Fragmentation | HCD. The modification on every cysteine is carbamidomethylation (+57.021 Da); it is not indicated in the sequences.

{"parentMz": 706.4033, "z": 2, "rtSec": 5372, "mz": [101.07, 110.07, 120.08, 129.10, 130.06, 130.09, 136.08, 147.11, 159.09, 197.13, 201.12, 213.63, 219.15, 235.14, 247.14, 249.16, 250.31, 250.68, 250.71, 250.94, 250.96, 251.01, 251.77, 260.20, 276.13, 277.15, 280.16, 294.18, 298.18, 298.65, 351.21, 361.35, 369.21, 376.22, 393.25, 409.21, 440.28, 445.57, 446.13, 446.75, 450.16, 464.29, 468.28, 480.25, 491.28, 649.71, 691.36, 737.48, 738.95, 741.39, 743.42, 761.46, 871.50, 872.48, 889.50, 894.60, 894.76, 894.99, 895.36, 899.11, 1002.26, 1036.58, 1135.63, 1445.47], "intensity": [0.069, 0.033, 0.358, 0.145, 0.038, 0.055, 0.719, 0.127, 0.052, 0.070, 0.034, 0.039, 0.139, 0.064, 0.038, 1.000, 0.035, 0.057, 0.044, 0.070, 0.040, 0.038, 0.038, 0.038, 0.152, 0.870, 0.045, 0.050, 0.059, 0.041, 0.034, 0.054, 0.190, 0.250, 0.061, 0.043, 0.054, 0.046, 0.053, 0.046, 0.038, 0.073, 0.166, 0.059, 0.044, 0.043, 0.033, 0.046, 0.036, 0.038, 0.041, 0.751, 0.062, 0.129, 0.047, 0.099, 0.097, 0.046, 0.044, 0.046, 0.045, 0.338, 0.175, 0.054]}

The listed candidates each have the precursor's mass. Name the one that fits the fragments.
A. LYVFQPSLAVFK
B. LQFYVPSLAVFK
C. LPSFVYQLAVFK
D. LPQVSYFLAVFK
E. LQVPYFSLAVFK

The answer is A, LYVFQPSLAVFK.

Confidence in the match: 99%
Labelled peaks:
101.07 Imm-Q
120.08 Imm-F
129.10 y1-H2O
130.09 y1-NH3
136.08 Imm-Y
147.11 y1
201.12 int SL
219.15 int VF-CO
247.14 int VF
249.16 a2
276.13 int FQ
277.15 b2
294.18 y2
298.18 int PSL
369.21 int PSLA
376.22 b3
393.25 y3
464.29 y4
468.28 int PSLAV
761.46 y7
871.50 y8-H2O
872.48 y8-NH3
889.50 y8
1036.58 y9
1135.63 y10